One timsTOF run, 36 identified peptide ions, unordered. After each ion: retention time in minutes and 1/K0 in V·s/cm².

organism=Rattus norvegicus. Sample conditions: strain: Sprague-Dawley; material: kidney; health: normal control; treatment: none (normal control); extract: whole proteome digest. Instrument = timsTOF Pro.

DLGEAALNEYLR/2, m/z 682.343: 65.3 min, 1/K0 1.017
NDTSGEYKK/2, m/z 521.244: 5.6 min, 1/K0 0.852
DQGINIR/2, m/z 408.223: 17.8 min, 1/K0 0.795
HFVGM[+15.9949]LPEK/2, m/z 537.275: 18.8 min, 1/K0 0.909
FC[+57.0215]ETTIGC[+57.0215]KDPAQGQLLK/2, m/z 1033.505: 37.9 min, 1/K0 1.244
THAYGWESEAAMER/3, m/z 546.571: 28.6 min, 1/K0 0.813
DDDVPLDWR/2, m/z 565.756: 51.7 min, 1/K0 0.886
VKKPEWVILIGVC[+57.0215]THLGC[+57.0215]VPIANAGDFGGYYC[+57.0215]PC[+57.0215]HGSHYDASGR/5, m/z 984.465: 76.8 min, 1/K0 1.125
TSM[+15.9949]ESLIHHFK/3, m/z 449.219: 17.9 min, 1/K0 0.777
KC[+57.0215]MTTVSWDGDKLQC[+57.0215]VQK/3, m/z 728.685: 32.3 min, 1/K0 0.929
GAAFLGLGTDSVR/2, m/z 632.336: 55.6 min, 1/K0 0.963
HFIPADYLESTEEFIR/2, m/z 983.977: 76.4 min, 1/K0 1.207
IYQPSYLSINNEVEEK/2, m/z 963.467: 52.6 min, 1/K0 1.170
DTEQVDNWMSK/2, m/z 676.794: 35.5 min, 1/K0 0.962
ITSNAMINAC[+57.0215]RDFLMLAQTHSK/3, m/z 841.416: 71.0 min, 1/K0 1.094
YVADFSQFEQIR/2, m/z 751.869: 62.1 min, 1/K0 1.027
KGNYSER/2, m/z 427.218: 4.2 min, 1/K0 0.796
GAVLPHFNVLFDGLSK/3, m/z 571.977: 78.1 min, 1/K0 0.835
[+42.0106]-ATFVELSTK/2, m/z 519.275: 64.5 min, 1/K0 0.875
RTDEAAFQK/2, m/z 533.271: 8.1 min, 1/K0 0.882
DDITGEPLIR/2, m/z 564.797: 41.6 min, 1/K0 0.892
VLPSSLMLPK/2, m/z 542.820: 57.6 min, 1/K0 0.912
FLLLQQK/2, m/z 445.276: 47.1 min, 1/K0 0.835
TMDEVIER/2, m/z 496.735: 21.2 min, 1/K0 0.829
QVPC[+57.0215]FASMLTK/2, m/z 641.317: 61.6 min, 1/K0 0.956
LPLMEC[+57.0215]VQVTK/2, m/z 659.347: 51.9 min, 1/K0 0.983
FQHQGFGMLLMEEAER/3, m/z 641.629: 65.7 min, 1/K0 0.867
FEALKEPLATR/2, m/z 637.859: 33.0 min, 1/K0 0.979
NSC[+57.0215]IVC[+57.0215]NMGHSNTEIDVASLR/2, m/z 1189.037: 48.6 min, 1/K0 1.270
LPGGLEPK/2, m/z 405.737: 23.4 min, 1/K0 0.793
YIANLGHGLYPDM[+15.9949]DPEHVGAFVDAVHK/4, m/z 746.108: 59.4 min, 1/K0 1.002
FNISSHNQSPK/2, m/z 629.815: 11.8 min, 1/K0 0.990
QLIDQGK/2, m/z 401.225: 10.5 min, 1/K0 0.776
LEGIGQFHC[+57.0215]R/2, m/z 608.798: 25.4 min, 1/K0 0.952
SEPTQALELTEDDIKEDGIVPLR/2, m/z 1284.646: 74.1 min, 1/K0 1.346
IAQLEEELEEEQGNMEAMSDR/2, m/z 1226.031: 65.9 min, 1/K0 1.283